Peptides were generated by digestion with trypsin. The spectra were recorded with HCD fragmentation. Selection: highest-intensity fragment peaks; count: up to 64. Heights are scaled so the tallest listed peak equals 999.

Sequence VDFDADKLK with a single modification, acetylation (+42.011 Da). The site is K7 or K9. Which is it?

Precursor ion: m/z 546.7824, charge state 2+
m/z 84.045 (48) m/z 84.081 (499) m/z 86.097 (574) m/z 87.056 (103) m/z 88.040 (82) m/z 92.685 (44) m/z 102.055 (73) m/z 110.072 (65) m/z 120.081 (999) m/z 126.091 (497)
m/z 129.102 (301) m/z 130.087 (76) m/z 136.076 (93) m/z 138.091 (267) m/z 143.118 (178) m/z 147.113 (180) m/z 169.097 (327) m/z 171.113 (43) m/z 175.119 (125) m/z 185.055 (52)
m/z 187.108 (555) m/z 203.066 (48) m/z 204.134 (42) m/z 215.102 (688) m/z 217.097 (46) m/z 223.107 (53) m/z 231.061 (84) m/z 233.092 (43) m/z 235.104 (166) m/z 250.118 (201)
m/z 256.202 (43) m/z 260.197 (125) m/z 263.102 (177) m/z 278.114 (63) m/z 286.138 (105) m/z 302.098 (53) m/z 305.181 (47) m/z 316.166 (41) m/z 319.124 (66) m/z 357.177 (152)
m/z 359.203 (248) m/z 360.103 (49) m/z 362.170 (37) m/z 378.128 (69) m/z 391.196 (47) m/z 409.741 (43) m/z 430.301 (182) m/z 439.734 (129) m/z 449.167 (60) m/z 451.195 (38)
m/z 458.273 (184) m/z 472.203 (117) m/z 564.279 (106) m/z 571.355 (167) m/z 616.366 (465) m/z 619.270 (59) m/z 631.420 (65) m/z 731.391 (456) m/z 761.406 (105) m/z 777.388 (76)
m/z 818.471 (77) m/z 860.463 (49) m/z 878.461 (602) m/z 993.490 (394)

K7 is the modified position, so the peptide reads VDFDADK(ac)LK. Placement on K7 fits y1 at 147.113 and y2 at 260.197; placement on K9 does not.

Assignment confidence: 90%
Peaks accounted for:
120.081  imm(F)
215.102  b2
878.461  y7
86.097  imm(L/I)
187.108  a2
84.081  imm(K-NH3)
126.091  imm(K(ac)-NH3)
616.366  y5
731.391  y6
993.490  y8
129.102  y1-H2O
430.301  y3
147.113  y1
143.118  imm(K(ac))
263.102  internal DF
357.177  internal ADK(ac)
439.734  y7^2
260.197  y2
472.203  internal DADK(ac)
286.138  internal DK(ac)
88.040  imm(D)
130.087  y1-NH3
378.128  internal DFD
449.167  internal DFDA
302.098  internal DAD
362.170  b3